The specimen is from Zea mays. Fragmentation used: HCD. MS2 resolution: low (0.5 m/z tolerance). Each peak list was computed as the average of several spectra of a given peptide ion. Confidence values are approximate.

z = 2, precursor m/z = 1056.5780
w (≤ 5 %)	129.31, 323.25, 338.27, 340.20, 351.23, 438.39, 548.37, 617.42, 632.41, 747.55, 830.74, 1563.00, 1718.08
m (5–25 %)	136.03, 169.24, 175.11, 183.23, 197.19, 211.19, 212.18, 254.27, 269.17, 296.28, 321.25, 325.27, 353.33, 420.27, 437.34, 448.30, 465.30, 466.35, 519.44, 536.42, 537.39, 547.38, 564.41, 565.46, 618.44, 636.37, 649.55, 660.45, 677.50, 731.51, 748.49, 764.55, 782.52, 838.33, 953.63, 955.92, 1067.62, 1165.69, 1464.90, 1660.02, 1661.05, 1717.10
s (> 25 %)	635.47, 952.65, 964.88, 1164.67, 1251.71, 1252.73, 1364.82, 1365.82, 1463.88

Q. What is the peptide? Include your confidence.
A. {"ALPNGPVVISPDGLFPSLYR": "secure, 99%"}

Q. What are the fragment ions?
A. Imm-Y (136.03), y1 (175.11), a3 (254.27), y2-NH3 (321.25), y2 (338.27), y5-NH3 (618.44), b7-NH3 (632.41), y5 (635.47), y5 isotope (636.37), b7 (649.55), b8-NH3 (731.51), b8 (748.49), y6-H2O (764.55), y6 (782.52), y15++ (830.74), y8 (952.65), y8 isotope (953.63), y18++ (964.88), y9 (1067.62), y10 (1164.67), y10 isotope (1165.69), y11 (1251.71), y11 isotope (1252.73), y12 (1364.82), y12 isotope (1365.82), y13 (1463.88), y13 isotope (1464.90), y14 (1563.00), y15 (1660.02), y15 isotope (1661.05), y16 (1717.10), y16 isotope (1718.08)

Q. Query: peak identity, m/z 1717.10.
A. The peak at m/z 1717.10 is assigned to y16, which represents the last 16 residues (GPVVISPDGLFPSLYR), charge 1+.

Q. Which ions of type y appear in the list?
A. y1, y2, y5, y6, y8, y9, y10, y11, y12, y13, y14, y15, y16 and y18.